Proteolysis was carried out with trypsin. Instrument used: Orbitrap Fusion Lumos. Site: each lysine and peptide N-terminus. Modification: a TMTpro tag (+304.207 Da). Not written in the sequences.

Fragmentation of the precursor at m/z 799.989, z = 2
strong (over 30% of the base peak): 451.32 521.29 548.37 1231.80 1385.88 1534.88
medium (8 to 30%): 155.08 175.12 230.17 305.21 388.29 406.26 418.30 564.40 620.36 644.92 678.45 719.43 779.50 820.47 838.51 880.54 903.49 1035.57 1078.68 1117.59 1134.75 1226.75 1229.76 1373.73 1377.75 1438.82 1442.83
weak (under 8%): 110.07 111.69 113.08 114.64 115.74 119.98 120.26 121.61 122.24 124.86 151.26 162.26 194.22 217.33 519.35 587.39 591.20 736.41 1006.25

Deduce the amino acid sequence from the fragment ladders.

Given a precursor m/z of 799.989 and a charge of 2+, the neutral mass equals 1597.963 Da.

y series, reading in from the C-terminus, initial value water plus a proton (19.018):
y1 451.32: +432.30 = K(+304.21)
y2 564.40: +113.08 = L/I
y3 678.45: +114.05 = N
y4 779.50: +101.05 = T
y5 880.54: +101.04 = T
y7 1078.68: +198.14 = perhaps V + V
Mass difference, last y ion to MH+: 520.29 = perhaps C + L/I, or D + T, or E + S, after taking off the terminal +304.21 (order unknown)

b series | from N-terminus | start H+ (1.007):
b1 406.26: +405.25 = T with the terminal +304.21
b2 521.29: +115.03 = D
b3 620.36: +99.07 = V
b4 719.43: +99.07 = V
b5 820.47: +101.04 = T
b7 1035.57: +215.10 = perhaps N + T, or Q + S (order unknown)
Step from the last b ion to MH+ less water: 545.39 = perhaps K(+304.21) + L/I (order unknown)

Matched to TDVVTTNLK, 1597.954 Da calc. Note that the steps do not separate L from I.

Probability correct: 90%
Identified fragments: y(1)+ 451.32 | y(2)+ 564.40 | y(3)+ 678.45 | y(4)+ 779.50 | y(5)+ 880.54 | y(7)+ 1078.68 | b(1)+ 406.26 | b(2)+ 521.29 | b(3)+ 620.36 | b(4)+ 719.43 | b(5)+ 820.47 | b(7)+ 1035.57 | intact tag 305.21